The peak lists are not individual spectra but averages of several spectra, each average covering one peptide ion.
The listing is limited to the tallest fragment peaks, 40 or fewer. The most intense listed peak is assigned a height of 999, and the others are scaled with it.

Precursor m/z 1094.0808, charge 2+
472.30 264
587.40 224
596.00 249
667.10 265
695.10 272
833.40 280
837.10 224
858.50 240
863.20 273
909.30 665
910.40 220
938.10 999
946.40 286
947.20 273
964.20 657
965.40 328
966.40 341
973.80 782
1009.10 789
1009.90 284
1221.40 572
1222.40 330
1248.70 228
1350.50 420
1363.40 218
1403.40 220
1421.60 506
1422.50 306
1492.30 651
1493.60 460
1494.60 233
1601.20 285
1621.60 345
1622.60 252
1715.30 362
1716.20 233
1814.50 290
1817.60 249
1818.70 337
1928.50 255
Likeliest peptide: AVAAGPVEAAEEKTEFDVILK - almost certain
Mods: none
Molecular formula: C98H159N23O33
Calculated monoisotopic mass: 2186.1471 Da
Backbone bonds with an ion: 14 of 20
Species: Escherichia coli
Peak labels: y4 = 472.30 | y5 = 587.40 | a8 = 667.10 | b8 = 695.10 | b10 = 837.10 | b17^2 = 858.50 | y7 = 863.20 | y16^2 = 909.30 | y17^2 = 938.10 | y8-18 = 946.40 | y8 = 964.20 | b11 = 966.40 | y18^2 = 973.80 | y19^2 = 1009.10 | y10 = 1221.40 | y10+i = 1222.40 | y11 = 1350.50 | y12-18 = 1403.40 | y12 = 1421.60 | y12+i = 1422.50 | y13 = 1492.30 | y14 = 1621.60 | y14+i = 1622.60 | b18 = 1814.50 | y16 = 1817.60 | y16+i = 1818.70

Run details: Sample species: Escherichia coli. Fragmentation technique: CID. Fragment tolerance: 0.5 m/z.